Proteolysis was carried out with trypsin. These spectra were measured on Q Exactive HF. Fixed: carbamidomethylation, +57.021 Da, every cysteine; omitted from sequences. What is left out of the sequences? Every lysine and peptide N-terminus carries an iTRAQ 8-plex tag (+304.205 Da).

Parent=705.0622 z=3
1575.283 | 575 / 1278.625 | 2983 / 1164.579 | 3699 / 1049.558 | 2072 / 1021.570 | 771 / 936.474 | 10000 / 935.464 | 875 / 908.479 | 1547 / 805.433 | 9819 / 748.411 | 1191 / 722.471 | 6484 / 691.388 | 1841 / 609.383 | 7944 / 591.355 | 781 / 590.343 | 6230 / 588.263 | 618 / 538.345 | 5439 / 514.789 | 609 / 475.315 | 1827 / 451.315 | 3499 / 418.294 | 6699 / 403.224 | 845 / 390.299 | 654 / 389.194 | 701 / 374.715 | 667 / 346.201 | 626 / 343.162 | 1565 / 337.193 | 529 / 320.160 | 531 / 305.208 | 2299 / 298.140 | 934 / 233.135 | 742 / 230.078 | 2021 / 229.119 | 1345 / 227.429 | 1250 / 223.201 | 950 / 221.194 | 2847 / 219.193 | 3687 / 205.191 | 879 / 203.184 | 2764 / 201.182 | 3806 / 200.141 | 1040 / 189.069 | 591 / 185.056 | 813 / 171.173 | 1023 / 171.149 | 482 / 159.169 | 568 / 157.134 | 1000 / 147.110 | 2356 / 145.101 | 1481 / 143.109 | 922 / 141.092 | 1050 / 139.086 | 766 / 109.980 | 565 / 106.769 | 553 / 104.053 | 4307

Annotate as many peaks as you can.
[(104.053, "immonium M"), (189.069, "int GM"), (229.119, "int LD"), (230.078, "int DN"), (305.208, "whole tag"), (343.162, "int LDN"), (390.299, "a1"), (418.294, "b1"), (451.315, "y1"), (475.315, "b2"), (538.345, "y2"), (590.343, "b3"), (609.383, "y3"), (691.388, "b4"), (722.471, "y4"), (748.411, "b5"), (805.433, "b6"), (908.479, "a7"), (936.474, "b7"), (1049.558, "b8"), (1164.579, "b9"), (1278.625, "b10")]

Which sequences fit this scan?
IGN(deam)TGGMLDNILASK
ID confidence: 0.99

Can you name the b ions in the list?
b1, b2, b3, b4, b5, b6, b7, b8, b9 and b10.

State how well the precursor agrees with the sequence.
Calculation gives m/z 705.0643, hence an error of -3.0 ppm.

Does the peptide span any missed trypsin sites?
No.